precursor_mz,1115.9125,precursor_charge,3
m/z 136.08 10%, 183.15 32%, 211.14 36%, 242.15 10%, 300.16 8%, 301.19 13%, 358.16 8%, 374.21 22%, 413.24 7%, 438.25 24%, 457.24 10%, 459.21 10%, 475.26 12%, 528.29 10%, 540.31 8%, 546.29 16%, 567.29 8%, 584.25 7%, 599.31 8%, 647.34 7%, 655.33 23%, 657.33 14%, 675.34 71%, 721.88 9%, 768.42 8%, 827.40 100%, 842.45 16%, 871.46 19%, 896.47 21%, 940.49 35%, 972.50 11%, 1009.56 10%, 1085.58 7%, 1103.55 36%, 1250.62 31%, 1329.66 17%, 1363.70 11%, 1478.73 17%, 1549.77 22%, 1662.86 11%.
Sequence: PLYTAEPVTLEDLQLLADLFYLPYEHGPK
Posterior probability: 0.99
Modifications: none
Precursor error: -1.9 ppm
Share of listed intensity explained: 90%
Protein match: Protein O-GlcNAcase (OGA, O60502)
Protein's organism: Homo sapiens
Measured neutral mass: 3344.716 Da
What each peak is:
m/z 136.08 10% [Imm-Y], 183.15 32% [a2], 211.14 36% [b2], 242.15 10% [internal-LQ], 300.16 8% [internal-LAD], 301.19 13% [y3], 358.16 8% [internal-LED], 374.21 22% [b3], 413.24 7% [internal-LLAD], 438.25 24% [y4], 457.24 10% [b4-H2O], 459.21 10% [internal-TLED], 475.26 12% [b4], 528.29 10% [b5-H2O], 540.31 8% [internal-PVTLE], 546.29 16% [b5], 567.29 8% [y5], 584.25 7% [internal-PYEHG], 599.31 8% [unknown], 647.34 7% [a6], 655.33 23% [internal-PVTLED], 657.33 14% [b6-H2O], 675.34 71% [b6], 721.88 9% [unknown], 768.42 8% [unknown], 827.40 100% [y7], 842.45 16% [unknown], 871.46 19% [b8], 896.47 21% [unknown], 940.49 35% [y8], 972.50 11% [b9], 1009.56 10% [unknown], 1085.58 7% [b10], 1103.55 36% [y9], 1250.62 31% [y10], 1329.66 17% [b12], 1363.70 11% [y11], 1478.73 17% [y12], 1549.77 22% [y13], 1662.86 11% [y14].

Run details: The analysed material came from Homo sapiens. Experimental condition: run type: fraction series; strain: HEK293; material: cells; dose: 250 µg peptide; fraction: 02. Enzyme: trypsin. Acquired with HCD fragmentation.